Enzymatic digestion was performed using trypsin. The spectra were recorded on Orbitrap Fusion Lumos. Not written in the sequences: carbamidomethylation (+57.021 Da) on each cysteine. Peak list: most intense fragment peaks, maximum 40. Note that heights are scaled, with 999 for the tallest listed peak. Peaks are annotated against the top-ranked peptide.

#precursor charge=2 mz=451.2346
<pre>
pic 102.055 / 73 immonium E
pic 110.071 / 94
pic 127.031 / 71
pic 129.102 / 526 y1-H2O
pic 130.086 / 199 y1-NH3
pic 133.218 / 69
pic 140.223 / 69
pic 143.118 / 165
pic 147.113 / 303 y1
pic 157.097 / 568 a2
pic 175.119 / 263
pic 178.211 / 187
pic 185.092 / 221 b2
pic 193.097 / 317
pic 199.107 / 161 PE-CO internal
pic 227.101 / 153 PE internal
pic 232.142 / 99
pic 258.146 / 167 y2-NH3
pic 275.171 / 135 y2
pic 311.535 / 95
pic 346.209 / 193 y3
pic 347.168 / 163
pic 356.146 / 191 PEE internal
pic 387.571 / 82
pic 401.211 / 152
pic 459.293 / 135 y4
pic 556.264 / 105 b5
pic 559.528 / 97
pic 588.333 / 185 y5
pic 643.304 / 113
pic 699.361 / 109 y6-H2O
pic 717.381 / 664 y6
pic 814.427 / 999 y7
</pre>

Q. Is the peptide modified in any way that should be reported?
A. No, none to report.

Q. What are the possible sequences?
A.
1. SPEELAQK (near certain)

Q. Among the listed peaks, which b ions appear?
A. b2 and b5.

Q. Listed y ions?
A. y1, y2, y3, y4, y5, y6 and y7.

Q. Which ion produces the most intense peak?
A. m/z 814.427 is identified as y7, representing the last 7 residues (PEELAQK), charge 1+.